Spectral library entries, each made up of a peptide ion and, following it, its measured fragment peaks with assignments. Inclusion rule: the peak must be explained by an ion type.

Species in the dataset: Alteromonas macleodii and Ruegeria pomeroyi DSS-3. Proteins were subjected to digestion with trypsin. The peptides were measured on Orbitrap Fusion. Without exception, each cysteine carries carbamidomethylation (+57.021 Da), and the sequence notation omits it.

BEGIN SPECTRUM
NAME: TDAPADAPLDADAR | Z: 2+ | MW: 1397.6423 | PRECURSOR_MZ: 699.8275
# mz,rel. int. [%],annotation
158.092,3,y1-NH3
159.077,1,DA-CO internal
169.097,21,AP internal
175.118,9,y1
187.071,2,DA internal
189.087,8,a2
217.081,45,b2
229.130,2,y2-NH3
240.134,3,APA internal
246.156,62,y2
258.108,1,ADA internal
270.108,3,b3-H2O
284.124,54,DAP internal
288.119,12,b3
326.171,3,PLD internal
355.160,33,DAPA internal
361.182,3,y3
367.161,3,b4-H2O
379.194,6,y7^2+
385.174,4,b4
432.220,22,y4
438.198,3,b5-H2O
456.208,3,b5
512.233,7,PLDAD internal
547.247,8,y5
553.224,3,b6-H2O
556.271,26,y11^2+
571.236,2,b6
591.785,3,y12^2+
642.274,2,b7
660.329,6,y6
757.382,100,y7
828.419,41,y8
943.445,37,y9
996.479,2,y10-H2O
1014.482,27,y10
1111.532,30,y11
1182.569,3,y12
END SPECTRUM
Estimated confidence: 99%

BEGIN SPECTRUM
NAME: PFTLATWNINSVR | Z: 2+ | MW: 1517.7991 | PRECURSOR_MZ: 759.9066
# mz,rel. int. [%],annotation
157.134,7,LA-CO internal
158.093,5,y1-NH3
159.091,30,imm(W)
175.119,44,y1
185.128,6,LA internal
187.144,14,TL-CO internal
197.128,10,TL-H2O internal
200.140,5,NI-CO internal
215.139,30,TL internal
217.133,100,a2
228.134,5,NI internal
245.128,71,b2
249.123,11,FT internal
301.128,5,WN internal
328.165,47,b3-H2O
346.176,78,b3
361.220,6,y3
431.264,9,a4
441.252,13,b4-H2O
458.235,4,y4-NH3
459.261,13,b4
475.263,14,y4
502.300,9,a5
512.286,5,b5-H2O
530.299,6,b5
588.348,11,y5
613.336,6,b6-H2O
685.365,7,y6-NH3
702.390,33,y6
751.396,6,p-NH3^2+
888.468,51,y7
972.493,5,y8-NH3
989.516,92,y8
1042.540,10,y9-H2O
1060.552,97,y9
1155.618,6,y10-H2O
1173.638,41,y10
1228.591,14,b11-NH3
1229.591,16,b11-NH3 M+1
1274.685,76,y11
1421.753,19,y12
END SPECTRUM
Estimated confidence: 99%

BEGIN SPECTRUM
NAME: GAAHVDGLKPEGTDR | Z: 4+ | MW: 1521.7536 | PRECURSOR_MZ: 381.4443
# mz,rel. int. [%],annotation
158.092,8,y1-NH3
175.119,52,y1
272.124,9,VDG internal
273.121,2,y2-NH3
280.141,10,AAH internal
284.123,7,PEG internal
286.139,6,DGL internal
290.146,6,y2
308.170,12,AHV internal
309.168,2,a4
328.652,4,y6-H2O^2+
337.157,2,b4
337.658,39,y6^2+
363.180,24,y10^3+
391.194,6,y3
393.193,4,y7-NH3^2+
401.706,11,y7^2+
423.197,7,AHVD internal
431.187,2,y4-NH3
441.893,11,y12^3+
448.214,37,y4
465.572,8,y13^3+
486.761,10,y9^2+
500.197,4,PEGTD internal
544.271,9,y10^2+
559.245,9,y5-H2O
577.254,20,y5
593.806,16,y11^2+
656.294,9,y6-H2O
662.339,2,y12^2+
674.307,100,y6
802.404,6,y7
END SPECTRUM
Estimated confidence: 99%

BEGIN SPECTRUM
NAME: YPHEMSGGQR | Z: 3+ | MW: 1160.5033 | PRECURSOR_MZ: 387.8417
# mz,rel. int. [%],annotation
158.093,14,y1-NH3
172.091,6,y3-NH3^2+
175.120,86,y1
207.125,7,PH-CO internal
235.119,100,PH internal
239.113,9,HE-CO internal
249.098,10,HE-H2O internal
267.109,36,HE internal
303.177,14,y2
360.199,48,y3
364.161,11,PHE internal
398.183,24,b3
400.193,11,y4-NH3
417.220,94,y4
442.196,7,y8-H2O^2+
451.202,48,y8^2+
499.731,29,y9^2+
504.253,83,y5
527.223,20,b4
635.294,32,y6
764.334,62,y7
END SPECTRUM
Estimated confidence: 99%